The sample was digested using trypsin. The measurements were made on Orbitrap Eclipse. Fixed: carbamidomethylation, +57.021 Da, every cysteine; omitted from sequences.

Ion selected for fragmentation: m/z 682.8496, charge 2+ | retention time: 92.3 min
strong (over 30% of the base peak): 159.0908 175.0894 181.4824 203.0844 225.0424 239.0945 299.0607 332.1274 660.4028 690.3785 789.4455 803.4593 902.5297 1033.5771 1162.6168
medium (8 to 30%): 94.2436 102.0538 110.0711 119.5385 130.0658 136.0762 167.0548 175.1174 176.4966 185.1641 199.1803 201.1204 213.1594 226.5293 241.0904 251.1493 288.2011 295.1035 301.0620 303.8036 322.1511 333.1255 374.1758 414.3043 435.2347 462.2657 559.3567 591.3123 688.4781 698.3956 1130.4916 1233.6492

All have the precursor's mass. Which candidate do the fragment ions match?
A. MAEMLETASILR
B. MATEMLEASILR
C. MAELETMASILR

A

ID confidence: 99%
Labelled peaks: Imm-E at 102.0538, a2 at 175.0894, y1 at 175.1174, b2 at 203.0844, y2 at 288.2011, b3 at 332.1274, internal EML at 374.1758, y5 at 559.3567, y6 at 660.4028, y7 at 789.4455, y8 at 902.5297, y9 at 1033.5771, y10 at 1162.6168, y11 at 1233.6492